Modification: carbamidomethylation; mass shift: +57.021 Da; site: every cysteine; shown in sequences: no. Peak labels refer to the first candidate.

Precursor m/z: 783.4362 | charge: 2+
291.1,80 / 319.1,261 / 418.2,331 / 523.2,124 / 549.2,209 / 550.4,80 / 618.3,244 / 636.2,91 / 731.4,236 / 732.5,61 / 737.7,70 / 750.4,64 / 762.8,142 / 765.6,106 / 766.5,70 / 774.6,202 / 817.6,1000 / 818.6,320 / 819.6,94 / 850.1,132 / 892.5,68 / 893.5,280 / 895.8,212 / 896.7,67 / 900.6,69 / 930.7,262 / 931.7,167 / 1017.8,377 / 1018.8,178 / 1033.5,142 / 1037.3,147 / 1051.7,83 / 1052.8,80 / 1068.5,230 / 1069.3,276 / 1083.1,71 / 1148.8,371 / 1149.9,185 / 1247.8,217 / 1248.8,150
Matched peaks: 817.6 y7 | 930.7 y8 +I | 1017.8 y9 +S | 1148.8 y10 +M | 1247.8 y11 +V | 319.1 b2 +[Delta:H(2)C(2)]-YE | 418.2 b3 +V | 549.2 b4 +M | 636.2 b5 +S | 618.3 b5-18 | 731.4 b6-18 | 291.1 a2 | 774.6 parent-18^2 | 550.4 b4 M+1 | 732.5 b6-18 M+1 | 818.6 y7 M+1 | 931.7 y8 M+1 | 1018.8 y9 M+1 | 1149.9 y10 M+1 | 1248.8 y11 M+1
Best candidate: [Delta:H(2)C(2)]-YEVMSIPTLIVFK [0.35]; alternatively anything else [0.65]

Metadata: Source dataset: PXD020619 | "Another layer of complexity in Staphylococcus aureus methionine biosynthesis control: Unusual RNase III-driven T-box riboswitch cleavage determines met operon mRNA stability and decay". Sample origin: Staphylococcus aureus subsp. aureus str. Newman. Sample conditions: strain: Newman; material: cells; medium: chemically defined medium without methionine; treatment: methionine addition after methionine deprivation; dose: 10 mM methionine. The proteins were cleaved with trypsin. The fragment scans are low resolution (about ±0.5 m/z).